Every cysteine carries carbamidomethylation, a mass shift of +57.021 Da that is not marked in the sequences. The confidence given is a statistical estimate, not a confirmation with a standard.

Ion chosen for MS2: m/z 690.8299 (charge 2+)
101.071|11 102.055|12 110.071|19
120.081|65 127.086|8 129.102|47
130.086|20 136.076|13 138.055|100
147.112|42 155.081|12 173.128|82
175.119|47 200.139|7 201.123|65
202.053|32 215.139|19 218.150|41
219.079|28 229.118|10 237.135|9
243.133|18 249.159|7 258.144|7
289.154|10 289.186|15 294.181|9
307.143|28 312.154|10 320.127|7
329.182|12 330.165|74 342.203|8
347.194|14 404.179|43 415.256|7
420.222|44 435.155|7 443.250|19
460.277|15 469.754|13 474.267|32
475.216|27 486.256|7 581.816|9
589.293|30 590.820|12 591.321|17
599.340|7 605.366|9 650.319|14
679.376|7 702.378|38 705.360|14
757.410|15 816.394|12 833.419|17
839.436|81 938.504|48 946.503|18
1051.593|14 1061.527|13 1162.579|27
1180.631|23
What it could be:
1. AM[Oxidation]TDLQNMLEAK (confident)
Modified residues: oxidation on M2 | Chemical formula: C56H97N15O21S2 | Calculated monoisotopic mass: 1379.6425 Da | Precursor mass error: +2.0 ppm | Bond coverage: 10 of 11 | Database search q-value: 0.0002 | Protein's organism: Homo sapiens | Precursor neutral mass: 1379.645 Da | Order not shown by the fragments: A1-M2
Fragment matches: y3-NH3 330.165, y2-NH3 201.123, y1-H2O 129.102, y1 147.112, y2 218.150, b2 219.079, y10 1162.579, y1-NH3 130.086, y4-NH3 443.250, y8 946.503, y5 591.321, y7 833.419, y4 460.277, y6 705.360, y3 347.194, y9 1061.527, y7-NH3 816.394, immonium E 102.055, b2-CH4SO 155.081, y3-H2O 329.182, immonium Q 101.071, b3 320.127, b4 435.155, y2-H2O 200.139
Likely also present: TVEIVHIDIADR, 2+, precursor 690.88. Ions: y1 175.119, y4 474.267, y5 589.293, b6 679.376, y6 702.378, y7 839.436, y8 938.504, y9 1051.593, y10 1180.631

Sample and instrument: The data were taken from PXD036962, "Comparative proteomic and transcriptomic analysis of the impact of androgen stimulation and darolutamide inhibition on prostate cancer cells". The material is from Homo sapiens. The sample: strain: VCaP; material: prostate cancer cell line. The peptides come from proteins digested with trypsin. Run on Q Exactive Plus, fragmented with HCD.